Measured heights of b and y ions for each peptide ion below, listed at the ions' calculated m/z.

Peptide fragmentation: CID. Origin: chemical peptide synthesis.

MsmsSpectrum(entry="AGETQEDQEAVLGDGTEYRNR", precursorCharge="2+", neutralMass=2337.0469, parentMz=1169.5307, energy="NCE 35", masses=[895.438, 804.392, 1040.980, 1443.623, 861.906, 608.326, 1271.575, 731.284, 740.363, 988.385, 1059.422, 1105.501, 1350.676, 1607.777, 675.842, 1158.491, 859.343, 1067.486, 926.427, 990.456, 1010.465, 1025.453, 590.789, 616.257, 838.417, 1134.012, 1279.639, 1328.596, 1730.735], heights=[100, 74, 32, 22, 11, 10, 9, 6, 6, 6, 6, 6, 6, 6, 5, 5, 3, 3, 2, 2, 2, 2, 1, 1, 1, 1, 1, 1, 1], assignment=["y7", "y14^2", "y18^2", "b14", "y15^2", "y4", "b12", "b7", "y13^2", "b9", "b10", "y19^2", "y12", "y14", "y12^2", "b11", "b8", "y9", "y16^2", "y17^2", "y8", "b19^2", "y10^2", "b6", "y6", "y20^2", "y11", "b13", "b17"])

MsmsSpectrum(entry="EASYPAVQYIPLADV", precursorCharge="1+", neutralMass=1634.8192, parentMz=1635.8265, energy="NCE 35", masses=[1122.547, 1185.651, 1403.721, 918.493, 1009.463, 1332.683, 1518.747, 1348.715, 1435.747, 514.287, 790.435, 846.399, 627.371, 1017.562, 1219.599, 718.341], heights=[100, 77, 38, 23, 18, 18, 18, 14, 12, 11, 9, 8, 3, 3, 3, 2], assignment=["b10", "y11", "b13", "y8", "b9", "b12", "b14", "y12", "y13", "y5", "y7", "b8", "y6", "y9", "b11", "b7"])

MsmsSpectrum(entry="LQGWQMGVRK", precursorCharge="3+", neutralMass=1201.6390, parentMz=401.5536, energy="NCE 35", masses=[481.255, 545.285, 242.150, 452.745, 459.304, 590.344], heights=[100, 12, 10, 2, 2, 1], assignment=["y8^2", "y9^2", "b2", "y7^2", "y4", "y5"])

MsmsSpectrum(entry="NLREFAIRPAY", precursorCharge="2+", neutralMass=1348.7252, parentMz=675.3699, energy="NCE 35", masses=[500.788, 584.833, 966.504, 618.348, 837.462, 844.468, 350.171, 619.356, 1235.690, 506.272, 513.278, 660.346, 690.393, 731.383, 561.806, 1168.659, 384.235, 366.195, 1000.569, 253.118, 549.314, 1122.605, 422.737, 483.756, 228.134, 1097.621, 345.700, 310.182, 330.677, 419.235], heights=[100, 75, 53, 39, 39, 32, 31, 30, 28, 24, 20, 20, 20, 19, 16, 13, 12, 11, 9, 8, 8, 8, 5, 5, 4, 4, 3, 2, 2, 2], assignment=["b8^2", "b10^2", "y8", "y10^2", "y7", "b7", "y3", "y5", "y10", "y4", "b4", "b5", "y6", "b6", "y9^2", "b10", "b3", "b6^2", "b8", "y2", "b9^2", "y9", "b7^2", "y8^2", "b2", "b9", "y6^2", "y5^2", "b5^2", "y7^2"])

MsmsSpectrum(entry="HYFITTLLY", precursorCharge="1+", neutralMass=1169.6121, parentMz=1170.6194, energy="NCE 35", masses=[989.545, 876.461, 763.377, 561.282, 662.330, 448.198, 870.497], heights=[100, 60, 10, 7, 5, 2, 2], assignment=["b8", "b7", "b6", "b4", "b5", "b3", "y7"])

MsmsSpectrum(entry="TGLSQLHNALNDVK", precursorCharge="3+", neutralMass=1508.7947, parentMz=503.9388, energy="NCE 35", masses=[619.828, 676.370, 704.881, 632.818, 246.181, 272.160, 159.076, 455.741, 576.312, 512.283, 588.335, 773.415, 475.251, 487.251, 518.283, 659.372, 359.193, 461.741], heights=[100, 35, 17, 15, 13, 5, 4, 4, 4, 3, 3, 3, 2, 2, 2, 2, 1, 1], assignment=["y11^2", "y12^2", "y13^2", "b12^2", "y2", "b3", "b2", "y8^2", "y10^2", "y9^2", "y5", "y7", "y4", "b5", "b10^2", "y6", "b4", "b9^2"])

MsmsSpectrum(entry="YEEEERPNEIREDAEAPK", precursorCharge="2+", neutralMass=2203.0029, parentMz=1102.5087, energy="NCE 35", masses=[845.371, 827.413, 1029.456, 956.456, 762.892, 1028.537, 515.282, 836.342, 1176.480, 891.935, 1368.675, 1047.438, 1689.735, 630.309, 1020.977, 915.453, 514.772, 723.336, 759.352, 787.858, 1289.564, 315.203, 636.315, 880.890, 1157.580, 1445.666], heights=[100, 32, 31, 30, 26, 21, 20, 20, 20, 19, 12, 6, 6, 5, 5, 4, 2, 2, 2, 2, 2, 1, 1, 1, 1, 1], assignment=["b13^2", "y14^2", "b17^2", "y16^2", "y13^2", "y9", "y5", "b6", "b9", "y15^2", "y12", "b8", "b13", "y6", "y17^2", "y8", "y9^2", "b11^2", "y7", "b12^2", "b10", "y3", "y11^2", "b14^2", "y10", "b11"])

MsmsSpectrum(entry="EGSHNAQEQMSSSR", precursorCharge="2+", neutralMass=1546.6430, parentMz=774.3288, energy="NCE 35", masses=[1023.452, 1137.495, 637.781, 952.415, 709.807, 824.357, 695.314, 567.255, 681.297, 436.215, 853.344, 525.205, 596.242, 724.301, 1112.443], heights=[100, 100, 86, 86, 71, 71, 57, 43, 43, 29, 29, 14, 14, 14, 14], assignment=["y9", "y10", "y11^2", "y8", "y13^2", "y7", "y6", "y5", "y12^2", "y4", "b8", "b5", "b6", "b7", "b10"])

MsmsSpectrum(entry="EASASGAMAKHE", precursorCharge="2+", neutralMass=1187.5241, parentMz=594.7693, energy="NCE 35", masses=[830.383, 530.248, 521.243, 743.350, 494.729, 285.119, 574.247, 615.292, 484.251, 901.420, 451.213, 359.156, 503.210, 686.329, 413.214, 415.695, 705.287, 776.324, 446.188, 288.119, 988.452, 201.087, 343.668, 372.179, 904.419, 1041.478, 1059.489], heights=[100, 74, 71, 69, 52, 42, 41, 32, 25, 25, 22, 21, 19, 18, 16, 16, 16, 16, 15, 12, 11, 4, 3, 2, 2, 2, 1], assignment=["y8", "y11^2", "b11^2", "y7", "y10^2", "y2", "b7", "y5", "y4", "y9", "y9^2", "b4", "b6", "y6", "y3", "y8^2", "b8", "b9", "b5", "b3", "y10", "b2", "y6^2", "y7^2", "b10", "b11", "y11"])